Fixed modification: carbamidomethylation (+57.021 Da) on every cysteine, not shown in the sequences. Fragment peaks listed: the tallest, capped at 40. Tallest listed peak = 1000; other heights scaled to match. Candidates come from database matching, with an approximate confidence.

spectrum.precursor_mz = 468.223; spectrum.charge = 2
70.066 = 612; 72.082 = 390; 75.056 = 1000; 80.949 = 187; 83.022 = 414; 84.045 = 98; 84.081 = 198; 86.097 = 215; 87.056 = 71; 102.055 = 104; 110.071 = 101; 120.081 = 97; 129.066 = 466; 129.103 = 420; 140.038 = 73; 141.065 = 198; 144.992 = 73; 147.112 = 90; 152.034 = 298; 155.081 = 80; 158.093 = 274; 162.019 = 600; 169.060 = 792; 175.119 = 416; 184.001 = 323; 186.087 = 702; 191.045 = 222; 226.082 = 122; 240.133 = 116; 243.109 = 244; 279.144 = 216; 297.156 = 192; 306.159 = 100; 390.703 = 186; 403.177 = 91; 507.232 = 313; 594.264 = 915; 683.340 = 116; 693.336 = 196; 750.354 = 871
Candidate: GQGVSSNMR, confident
Modifications: none
Formula: C35H62N14O14S
Calculated monoisotopic mass: 934.4291 Da
Backbone bonds with an ion: 6 of 8
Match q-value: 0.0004
Observed mass: 934.431 Da
Residues whose order the peaks leave open: G1-Q2, S6-N7
Labelled peaks:
y5	594.264
y7	750.354
b2-NH3	169.060
b2	186.087
y1	175.119
imm(V)	72.082
y4	507.232
a2	158.093
b3	243.109
y6	693.336
b3-NH3	226.082
y2	306.159
imm(Q-NH3)	84.045
y3-NH3	403.177
imm(N)	87.056

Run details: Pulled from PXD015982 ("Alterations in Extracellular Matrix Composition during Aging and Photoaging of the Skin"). Sample origin: Homo sapiens. Sample conditions: material: skin, forearm (sun-exposed); extract: cellular fraction (NaCl/CHAPS). The peptides result from digestion with trypsin. Spectrometer: LTQ Orbitrap Velos.